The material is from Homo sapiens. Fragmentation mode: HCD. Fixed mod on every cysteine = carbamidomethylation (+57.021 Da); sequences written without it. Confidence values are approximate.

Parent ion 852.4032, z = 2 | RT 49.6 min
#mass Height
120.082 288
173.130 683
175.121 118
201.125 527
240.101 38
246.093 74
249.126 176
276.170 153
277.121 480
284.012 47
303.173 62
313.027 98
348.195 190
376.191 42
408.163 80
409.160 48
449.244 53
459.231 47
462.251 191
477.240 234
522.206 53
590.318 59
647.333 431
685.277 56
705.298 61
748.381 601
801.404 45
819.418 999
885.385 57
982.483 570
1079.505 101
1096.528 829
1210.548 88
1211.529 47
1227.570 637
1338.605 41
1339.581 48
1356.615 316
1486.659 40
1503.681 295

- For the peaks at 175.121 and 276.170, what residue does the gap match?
  Observed difference: 101.049. Matching residue: threonine (T). Residue mass: 101.048.

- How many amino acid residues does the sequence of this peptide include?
  Number of residues: 14.

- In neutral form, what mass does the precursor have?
  From (m/z − 1.00728) × 2 we get 1702.792 Da.

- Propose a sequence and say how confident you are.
  TVFEMNYATGQWTR (0.99)

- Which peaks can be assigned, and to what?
  120.08 imm(F) | 173.13 a2 | 175.12 y1 | 201.13 b2 | 246.09 MN internal | 249.13 FE-CO internal | 276.17 y2 | 277.12 FE internal | 348.20 b3 | 376.19 VFE internal | 408.16 FEM internal | 409.16 MNY internal | 449.24 a4 | 459.23 b4-H2O | 462.25 y3 | 477.24 b4 | 522.21 FEMN internal | 647.33 y5 | 705.30 b6-NH3 | 748.38 y6 | 801.40 y7-H2O | 819.42 y7 | 885.39 b7 | 982.48 y8 | 1079.51 y9-NH3 | 1096.53 y9 | 1210.55 y10-NH3 | 1227.57 y10 | 1338.61 y11-H2O | 1339.58 y11-NH3 | 1356.62 y11 | 1486.66 y12-NH3 | 1503.68 y12